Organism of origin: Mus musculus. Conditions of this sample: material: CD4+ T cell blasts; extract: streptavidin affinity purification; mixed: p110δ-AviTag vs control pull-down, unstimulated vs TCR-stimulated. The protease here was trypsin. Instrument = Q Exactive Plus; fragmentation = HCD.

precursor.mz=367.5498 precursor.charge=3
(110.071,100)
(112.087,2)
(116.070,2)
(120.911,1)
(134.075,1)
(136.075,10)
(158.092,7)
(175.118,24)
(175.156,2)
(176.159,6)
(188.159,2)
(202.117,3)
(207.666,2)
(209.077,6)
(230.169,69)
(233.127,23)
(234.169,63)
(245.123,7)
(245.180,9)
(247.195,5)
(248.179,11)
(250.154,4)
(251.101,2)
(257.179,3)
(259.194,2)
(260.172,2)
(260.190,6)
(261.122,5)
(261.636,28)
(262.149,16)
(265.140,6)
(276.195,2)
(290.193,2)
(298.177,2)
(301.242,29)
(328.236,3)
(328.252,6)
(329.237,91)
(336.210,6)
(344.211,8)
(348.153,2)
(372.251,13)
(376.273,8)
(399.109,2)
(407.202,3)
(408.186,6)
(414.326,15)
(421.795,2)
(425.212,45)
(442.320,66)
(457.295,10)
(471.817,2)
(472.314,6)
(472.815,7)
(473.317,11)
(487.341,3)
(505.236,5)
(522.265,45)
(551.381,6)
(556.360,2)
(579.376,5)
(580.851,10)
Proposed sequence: [TMT6plex]-VIHPYSR [0.98]
PTMs: a TMT 6/10/11-plex tag on the N-terminus; Molecular formula: C48[13C]4H82N13[15N]O12; Theoretical neutral mass: 1099.6341 Da; Intensity explained: 72%; Cleavages seen: 6 of 6; Stretches of unproven order: none
Marked peaks:
imm H: 110.071
imm R-NH3: 112.087
imm Y: 136.075
y1-NH3+: 158.092
y1+: 175.118
cleaved tag: 230.169
int. PY-CO: 233.127
y2-NH3+: 245.123
int. YS: 251.101
int. PY: 261.122
y4++: 261.636
y2+: 262.149
b3++: 290.193
a1+: 301.242
b1+: 329.237
int. PYS: 348.153
y3-H2O+: 407.202
y3-NH3+: 408.186
a2+: 414.326
y3+: 425.212
b2+: 442.320
y4-NH3+: 505.236
y4+: 522.265
a3+: 551.381
b3+: 579.376